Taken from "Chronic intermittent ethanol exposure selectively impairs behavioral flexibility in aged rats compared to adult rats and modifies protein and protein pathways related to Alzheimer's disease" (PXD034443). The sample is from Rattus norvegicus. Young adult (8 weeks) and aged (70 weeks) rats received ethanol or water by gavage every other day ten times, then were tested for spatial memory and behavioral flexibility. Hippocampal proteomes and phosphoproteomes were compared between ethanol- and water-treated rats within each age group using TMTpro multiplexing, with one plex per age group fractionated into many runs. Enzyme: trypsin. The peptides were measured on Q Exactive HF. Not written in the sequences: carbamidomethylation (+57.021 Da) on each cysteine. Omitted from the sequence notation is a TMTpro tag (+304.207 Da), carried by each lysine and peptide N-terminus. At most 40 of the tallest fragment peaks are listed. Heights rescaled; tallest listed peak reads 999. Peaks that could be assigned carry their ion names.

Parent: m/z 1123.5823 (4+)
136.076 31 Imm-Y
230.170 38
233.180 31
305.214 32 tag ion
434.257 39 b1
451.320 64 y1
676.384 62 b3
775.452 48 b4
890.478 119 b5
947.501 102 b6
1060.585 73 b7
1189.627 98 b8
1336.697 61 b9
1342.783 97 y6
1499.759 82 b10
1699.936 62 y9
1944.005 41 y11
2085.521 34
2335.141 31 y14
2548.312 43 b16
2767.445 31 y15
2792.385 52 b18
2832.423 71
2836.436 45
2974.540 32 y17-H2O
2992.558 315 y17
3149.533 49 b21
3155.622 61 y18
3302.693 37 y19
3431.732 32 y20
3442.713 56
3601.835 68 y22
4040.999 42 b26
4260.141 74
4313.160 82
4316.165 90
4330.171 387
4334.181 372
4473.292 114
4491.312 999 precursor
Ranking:
1. ELEVN[Deamidated]GIEFYPQKEFDEDLEDKTENDK (0.99)
Monoisotopic mass: 4490.3011 Da; Share of listed intensity explained: 67%; Bond coverage: 15 of 26; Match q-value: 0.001